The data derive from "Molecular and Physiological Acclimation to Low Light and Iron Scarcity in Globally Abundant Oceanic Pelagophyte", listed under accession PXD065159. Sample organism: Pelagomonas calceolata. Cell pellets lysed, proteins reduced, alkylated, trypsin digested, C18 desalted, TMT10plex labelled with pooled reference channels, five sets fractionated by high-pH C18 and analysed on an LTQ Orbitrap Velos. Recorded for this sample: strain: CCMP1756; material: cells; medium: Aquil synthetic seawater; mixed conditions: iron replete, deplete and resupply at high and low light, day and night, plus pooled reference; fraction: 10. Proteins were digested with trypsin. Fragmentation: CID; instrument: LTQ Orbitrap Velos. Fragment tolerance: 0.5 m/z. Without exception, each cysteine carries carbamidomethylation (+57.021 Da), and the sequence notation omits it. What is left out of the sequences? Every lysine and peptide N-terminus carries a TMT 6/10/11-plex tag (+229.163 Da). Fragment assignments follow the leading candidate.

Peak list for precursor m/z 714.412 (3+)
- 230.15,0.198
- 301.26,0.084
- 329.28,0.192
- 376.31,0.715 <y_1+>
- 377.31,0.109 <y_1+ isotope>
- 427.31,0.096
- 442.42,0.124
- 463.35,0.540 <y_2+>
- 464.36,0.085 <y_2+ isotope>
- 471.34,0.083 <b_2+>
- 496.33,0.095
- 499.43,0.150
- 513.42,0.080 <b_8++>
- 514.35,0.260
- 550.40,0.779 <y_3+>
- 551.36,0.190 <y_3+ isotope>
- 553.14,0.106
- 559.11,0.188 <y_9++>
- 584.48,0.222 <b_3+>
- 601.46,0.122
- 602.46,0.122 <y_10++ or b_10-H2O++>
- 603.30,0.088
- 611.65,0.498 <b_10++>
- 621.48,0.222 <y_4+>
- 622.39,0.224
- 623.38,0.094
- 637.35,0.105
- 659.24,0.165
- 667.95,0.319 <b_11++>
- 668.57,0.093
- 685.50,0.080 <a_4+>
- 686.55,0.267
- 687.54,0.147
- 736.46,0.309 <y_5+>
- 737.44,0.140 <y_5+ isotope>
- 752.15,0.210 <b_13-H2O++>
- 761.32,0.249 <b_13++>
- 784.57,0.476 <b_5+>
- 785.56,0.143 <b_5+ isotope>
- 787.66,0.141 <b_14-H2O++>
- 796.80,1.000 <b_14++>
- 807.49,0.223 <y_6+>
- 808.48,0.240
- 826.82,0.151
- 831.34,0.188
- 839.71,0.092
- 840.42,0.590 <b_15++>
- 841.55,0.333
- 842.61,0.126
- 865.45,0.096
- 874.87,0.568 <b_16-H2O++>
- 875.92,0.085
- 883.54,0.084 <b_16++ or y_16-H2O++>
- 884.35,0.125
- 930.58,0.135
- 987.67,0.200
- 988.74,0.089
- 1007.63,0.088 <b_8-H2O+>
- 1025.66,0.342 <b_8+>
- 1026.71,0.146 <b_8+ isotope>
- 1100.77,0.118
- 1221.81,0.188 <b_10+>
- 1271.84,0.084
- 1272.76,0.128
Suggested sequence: QLLEAGPSPVLADASSK (very strong, 99%)
Mods: only the fixed ones | Calculated monoisotopic mass: 2140.2145 Da | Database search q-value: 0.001 | Neutral mass: 2140.214 Da